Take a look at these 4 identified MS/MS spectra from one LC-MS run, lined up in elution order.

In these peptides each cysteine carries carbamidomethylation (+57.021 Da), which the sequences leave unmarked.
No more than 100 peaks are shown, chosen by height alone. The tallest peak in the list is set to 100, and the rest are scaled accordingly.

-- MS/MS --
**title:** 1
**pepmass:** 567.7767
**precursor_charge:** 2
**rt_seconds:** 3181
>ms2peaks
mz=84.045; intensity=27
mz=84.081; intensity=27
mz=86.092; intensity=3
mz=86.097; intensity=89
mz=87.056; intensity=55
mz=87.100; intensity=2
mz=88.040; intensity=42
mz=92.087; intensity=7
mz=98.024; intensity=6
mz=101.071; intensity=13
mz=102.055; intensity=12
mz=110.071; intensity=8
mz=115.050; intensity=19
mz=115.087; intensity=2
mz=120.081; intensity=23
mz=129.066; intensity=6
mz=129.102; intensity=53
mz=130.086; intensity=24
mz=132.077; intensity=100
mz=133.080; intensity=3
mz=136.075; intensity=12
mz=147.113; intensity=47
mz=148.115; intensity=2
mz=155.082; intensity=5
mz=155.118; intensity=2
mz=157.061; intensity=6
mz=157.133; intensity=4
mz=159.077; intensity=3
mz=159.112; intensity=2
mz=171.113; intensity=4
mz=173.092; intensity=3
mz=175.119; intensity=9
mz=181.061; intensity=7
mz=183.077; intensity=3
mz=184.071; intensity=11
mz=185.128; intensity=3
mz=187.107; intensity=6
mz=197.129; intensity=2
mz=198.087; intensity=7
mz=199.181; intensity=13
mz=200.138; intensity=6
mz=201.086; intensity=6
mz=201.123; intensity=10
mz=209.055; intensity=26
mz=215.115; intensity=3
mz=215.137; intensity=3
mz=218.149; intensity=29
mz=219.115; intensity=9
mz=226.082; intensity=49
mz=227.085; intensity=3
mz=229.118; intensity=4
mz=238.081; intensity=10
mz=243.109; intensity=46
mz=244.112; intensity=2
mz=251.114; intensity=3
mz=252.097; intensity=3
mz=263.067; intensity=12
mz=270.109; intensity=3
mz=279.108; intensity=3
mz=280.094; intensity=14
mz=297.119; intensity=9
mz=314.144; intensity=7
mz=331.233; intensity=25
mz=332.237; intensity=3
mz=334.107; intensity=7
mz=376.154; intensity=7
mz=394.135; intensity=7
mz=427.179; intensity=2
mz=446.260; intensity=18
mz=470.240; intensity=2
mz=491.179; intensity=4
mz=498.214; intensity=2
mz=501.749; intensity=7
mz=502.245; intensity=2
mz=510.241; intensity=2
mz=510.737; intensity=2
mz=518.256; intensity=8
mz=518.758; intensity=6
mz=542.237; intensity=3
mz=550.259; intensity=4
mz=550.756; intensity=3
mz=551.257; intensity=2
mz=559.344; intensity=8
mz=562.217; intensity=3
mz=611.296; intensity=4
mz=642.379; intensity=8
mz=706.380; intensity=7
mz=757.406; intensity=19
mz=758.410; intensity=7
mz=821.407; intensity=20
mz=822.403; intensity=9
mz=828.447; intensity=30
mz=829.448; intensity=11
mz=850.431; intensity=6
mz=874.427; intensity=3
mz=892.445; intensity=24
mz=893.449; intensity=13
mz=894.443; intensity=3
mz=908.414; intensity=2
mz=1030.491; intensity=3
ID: NQADM(ox)IDLAK [firm, 99%]
Modified residues: oxidation on M5
Matched intensity: 65%
Bonds covered: 8 of 9
Peak labels: y1 147.113, y2 218.149, y3 331.233, y4 446.260, y5 559.344, y6 706.380, y7 821.407, y8 892.445, b2 243.109, b3 314.144, y1-H2O 129.102, y1-NH3 130.086, y2-H2O 200.138, y2-NH3 201.123, y6-CH4SO 642.379, y7-CH4SO 757.406, y8-CH4SO 828.447, y8-H2O 874.427, y9-H2O^2+ 501.749, b2-NH3 226.082, b3-NH3 297.119, a1 87.056, a2 215.115, LA-CO internal 157.133, LA internal 185.128, ID internal 229.118, DM(ox) internal 263.067, ADM(ox) internal 334.107, DM(ox)I internal 376.154, DM(ox)ID internal 491.179, Imm-Q-NH3 84.045, Imm-K-NH3 84.081, Imm-L/I 86.097, Imm-D 88.040, Imm-Q 101.071, Imm-L/I isotope 87.100, y1 isotope 148.115, b2-NH3 isotope 227.085, b2 isotope 244.112, y3 isotope 332.237, y7-CH4SO isotope 758.410, y7 isotope 822.403, y8-CH4SO isotope 829.448, y8 isotope 893.449

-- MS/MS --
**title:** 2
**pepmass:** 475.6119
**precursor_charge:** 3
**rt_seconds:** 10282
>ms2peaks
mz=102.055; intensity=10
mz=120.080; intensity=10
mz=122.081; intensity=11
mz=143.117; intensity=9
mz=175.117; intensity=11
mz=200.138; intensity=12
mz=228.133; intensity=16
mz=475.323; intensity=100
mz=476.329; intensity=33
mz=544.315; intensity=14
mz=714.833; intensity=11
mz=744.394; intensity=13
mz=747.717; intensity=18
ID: NLGVALLEAGLAQR [good, 90%]
Modified residues: none
Matched intensity: 28%
Bonds covered: 4 of 13
Peak labels: y1 175.117, y5 544.315, y7 744.394, b2 228.133, a2 200.138, Imm-E 102.055

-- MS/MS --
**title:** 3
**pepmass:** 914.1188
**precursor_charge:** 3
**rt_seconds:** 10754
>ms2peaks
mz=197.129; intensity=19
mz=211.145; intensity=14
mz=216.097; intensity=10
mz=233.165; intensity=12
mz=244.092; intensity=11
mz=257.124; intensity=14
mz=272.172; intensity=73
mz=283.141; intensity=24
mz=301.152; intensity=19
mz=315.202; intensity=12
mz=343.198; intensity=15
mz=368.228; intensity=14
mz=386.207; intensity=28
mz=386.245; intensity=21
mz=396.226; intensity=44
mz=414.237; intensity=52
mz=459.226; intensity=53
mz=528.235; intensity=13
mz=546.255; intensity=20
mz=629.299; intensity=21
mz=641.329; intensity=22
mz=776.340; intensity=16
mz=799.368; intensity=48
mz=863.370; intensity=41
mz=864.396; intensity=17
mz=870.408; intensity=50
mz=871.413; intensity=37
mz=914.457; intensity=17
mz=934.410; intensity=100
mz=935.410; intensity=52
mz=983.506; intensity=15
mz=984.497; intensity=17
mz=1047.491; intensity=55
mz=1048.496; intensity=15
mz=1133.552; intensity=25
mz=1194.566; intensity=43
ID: AATGLPVFDSITTSNAFIASM(ox)QDNPR [good, 90%]
Modified residues: oxidation on M21
Matched intensity: 79%
Bonds covered: 9 of 25
Peak labels: y2 272.172, y5 629.299, y6 776.340, y7 863.370, y8 934.410, y9 1047.491, y10 1194.566, b4 301.152, b5 414.237, y7-CH4SO 799.368, y8-CH4SO 870.408, b4-H2O 283.141, b5-H2O 396.226, PV internal 197.129, LP internal 211.145, QD-CO internal 216.097, QD internal 244.092, ATGL internal 343.198, PVFD internal 459.226, PVFDS internal 546.255, y8-CH4SO isotope 871.413, y8 isotope 935.410, y9 isotope 1048.496

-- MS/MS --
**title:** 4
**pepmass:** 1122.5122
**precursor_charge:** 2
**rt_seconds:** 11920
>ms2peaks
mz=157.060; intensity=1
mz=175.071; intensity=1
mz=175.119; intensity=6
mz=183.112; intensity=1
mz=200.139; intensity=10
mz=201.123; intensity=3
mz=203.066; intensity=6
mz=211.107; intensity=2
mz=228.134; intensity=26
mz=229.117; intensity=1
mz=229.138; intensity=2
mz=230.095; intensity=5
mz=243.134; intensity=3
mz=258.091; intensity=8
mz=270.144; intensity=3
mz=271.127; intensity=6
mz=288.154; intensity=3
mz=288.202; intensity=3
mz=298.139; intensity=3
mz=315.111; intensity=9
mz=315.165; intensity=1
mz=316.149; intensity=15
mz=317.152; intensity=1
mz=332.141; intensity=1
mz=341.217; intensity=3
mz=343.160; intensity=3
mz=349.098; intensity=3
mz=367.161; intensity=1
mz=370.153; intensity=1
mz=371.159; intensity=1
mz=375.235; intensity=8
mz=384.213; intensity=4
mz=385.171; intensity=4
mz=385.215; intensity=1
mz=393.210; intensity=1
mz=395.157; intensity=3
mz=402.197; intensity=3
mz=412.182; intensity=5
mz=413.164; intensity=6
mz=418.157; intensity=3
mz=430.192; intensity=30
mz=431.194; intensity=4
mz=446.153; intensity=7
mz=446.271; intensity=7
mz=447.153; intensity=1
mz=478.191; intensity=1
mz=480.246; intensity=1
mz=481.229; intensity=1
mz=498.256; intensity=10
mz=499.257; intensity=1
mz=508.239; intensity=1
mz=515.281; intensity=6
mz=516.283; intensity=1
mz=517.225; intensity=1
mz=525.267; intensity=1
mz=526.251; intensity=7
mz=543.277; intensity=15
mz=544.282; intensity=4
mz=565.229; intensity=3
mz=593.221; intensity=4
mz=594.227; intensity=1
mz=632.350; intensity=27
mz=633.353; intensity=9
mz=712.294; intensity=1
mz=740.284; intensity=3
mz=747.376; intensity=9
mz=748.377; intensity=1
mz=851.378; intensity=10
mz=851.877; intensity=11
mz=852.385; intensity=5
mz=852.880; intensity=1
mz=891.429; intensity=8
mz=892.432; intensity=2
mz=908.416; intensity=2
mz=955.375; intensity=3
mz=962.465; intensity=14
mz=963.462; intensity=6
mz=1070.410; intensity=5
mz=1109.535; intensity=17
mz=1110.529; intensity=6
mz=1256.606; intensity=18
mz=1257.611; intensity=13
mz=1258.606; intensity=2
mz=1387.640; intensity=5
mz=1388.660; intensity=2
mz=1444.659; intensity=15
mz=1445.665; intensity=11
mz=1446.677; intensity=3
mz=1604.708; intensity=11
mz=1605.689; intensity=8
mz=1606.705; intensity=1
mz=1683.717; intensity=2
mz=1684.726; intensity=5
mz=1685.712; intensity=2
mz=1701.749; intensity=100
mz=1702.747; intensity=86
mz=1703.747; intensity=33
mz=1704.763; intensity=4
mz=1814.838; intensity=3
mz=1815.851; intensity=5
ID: SDINLPCGMFFAQDW(ox)ASLR [firm, 98%]
Modified residues: oxidation on W15
Matched intensity: 83%
Bonds covered: 15 of 18
Peak labels: y1 175.119, y2 288.202, y3 375.235, y4 446.271, y7 891.429, y8 962.465, y9 1109.535, y10 1256.606, y11 1387.640, y12 1444.659, y13 1604.708, y14 1701.749, y14^2+ 851.378, y15 1814.838, b2 203.066, b3 316.149, b4 430.192, b5 543.277, y14-NH3 1684.726, b3-H2O 298.139, b4-H2O 412.182, b4-NH3 413.164, b5-H2O 525.267, b5-NH3 526.251, a2 175.071, a3 288.154, a4 402.197, a5 515.281, SL-H2O internal 183.112, IN-CO internal 200.139, SL internal 201.123, IN internal 228.134, DI internal 229.117, PC-CO internal 230.095, PC internal 258.091, PCG internal 315.111, INL internal 341.217, DIN internal 343.160, CGM internal 349.098, PCGM internal 446.153, PCGMF internal 593.221, PCGMFF internal 740.284, IN internal isotope 229.138, b3 isotope 317.152, b4 isotope 431.194, PCGM internal isotope 447.153, a5 isotope 516.283, b5 isotope 544.282, PCGMF internal isotope 594.227, y14^2+ isotope 851.877, y14^2+ 2nd isotope 852.385, y14^2+ 3rd isotope 852.880, y7 isotope 892.432, y8 isotope 963.462, y9 isotope 1110.529, y10 isotope 1257.611, y10 2nd isotope 1258.606, y12 isotope 1445.665, y12 2nd isotope 1446.677, y14 isotope 1702.747, y14 2nd isotope 1703.747, y14 3rd isotope 1704.763, y15 isotope 1815.851

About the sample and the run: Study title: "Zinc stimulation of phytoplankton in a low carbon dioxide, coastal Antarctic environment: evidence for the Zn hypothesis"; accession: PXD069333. Shipboard incubation experiments with natural coastal Antarctic phytoplankton communities tested whether zinc, iron and vitamin B12 limit growth. Seawater was amended with iron, zinc, B12, combinations, or the iron chelator desferrioxamine B, and the biomass was analysed by metaproteomics to detect zinc and iron stress proteins. The sample was digested using trypsin. The instrument was Orbitrap Fusion.